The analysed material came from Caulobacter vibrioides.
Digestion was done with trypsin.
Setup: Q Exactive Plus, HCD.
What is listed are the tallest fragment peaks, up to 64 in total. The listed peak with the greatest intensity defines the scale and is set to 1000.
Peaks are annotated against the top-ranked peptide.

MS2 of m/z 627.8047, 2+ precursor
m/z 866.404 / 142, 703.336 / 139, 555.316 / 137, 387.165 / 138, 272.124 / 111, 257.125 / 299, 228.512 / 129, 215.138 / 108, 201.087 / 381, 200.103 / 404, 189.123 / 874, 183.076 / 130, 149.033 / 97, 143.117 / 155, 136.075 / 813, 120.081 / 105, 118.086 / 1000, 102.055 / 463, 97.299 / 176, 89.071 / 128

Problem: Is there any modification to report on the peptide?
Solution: No, nothing to report.

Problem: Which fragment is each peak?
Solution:
118.086: y1
189.123: y2
200.103: b2
257.125: b3
703.336: b7
866.404: b8
183.076: b2-NH3
387.165: b4-NH3
201.087: int. AE
272.124: int. AEA
102.055: imm E
120.081: imm F
136.075: imm Y

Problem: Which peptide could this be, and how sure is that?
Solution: AQGFALDYAEAV
P(correct): 99%

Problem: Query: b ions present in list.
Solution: b2, b3, b7 and b8.

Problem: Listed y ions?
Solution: y1 and y2.

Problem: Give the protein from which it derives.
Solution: beta-glucosidase (CCNA_03149, A0A0H3CBJ4), residues 502 to 513.